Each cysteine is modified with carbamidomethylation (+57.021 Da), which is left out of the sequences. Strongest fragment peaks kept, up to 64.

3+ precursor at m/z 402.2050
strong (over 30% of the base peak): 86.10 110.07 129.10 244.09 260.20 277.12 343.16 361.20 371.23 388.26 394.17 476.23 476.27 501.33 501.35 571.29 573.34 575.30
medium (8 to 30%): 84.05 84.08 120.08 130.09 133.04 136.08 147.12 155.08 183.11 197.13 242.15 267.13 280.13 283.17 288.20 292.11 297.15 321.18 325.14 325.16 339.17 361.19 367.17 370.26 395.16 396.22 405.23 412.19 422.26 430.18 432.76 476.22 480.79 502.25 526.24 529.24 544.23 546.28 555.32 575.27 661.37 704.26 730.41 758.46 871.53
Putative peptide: ENVSNCIQLK
Conf.: firm
Other contenders: none in contention
Monoisotopic mass: 1203.5918 Da
Mass error: +1.2 ppm
Matched intensity: 27%
Bond coverage: 6 of 9
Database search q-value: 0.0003
Source protein: Malignant T-cell-amplified sequence 1 (MCTS1, Q9ULC4)
Measured neutral mass: 1203.593 Da
Ions assigned: y_2 (260.20); y_3 (388.26); y_4 (501.33); y_5 (661.37); b_2 (244.09); b_3 (343.16); b_5 (544.23); b_6 (704.26); y_1-H2O (129.10); y_3-NH3 (371.23); b_4-H2O (412.19); C(cam) immonium (133.04)

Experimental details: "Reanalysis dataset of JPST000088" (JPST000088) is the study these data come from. The sample was taken from Homo sapiens. Raw data were re-searched with three search engines and a combined score under target-decoy FDR control. Runs are repeated analyses of the same fibroblast line, with no experimental groups. The digest was prepared with trypsin. Acquisition was done on TripleTOF 5600.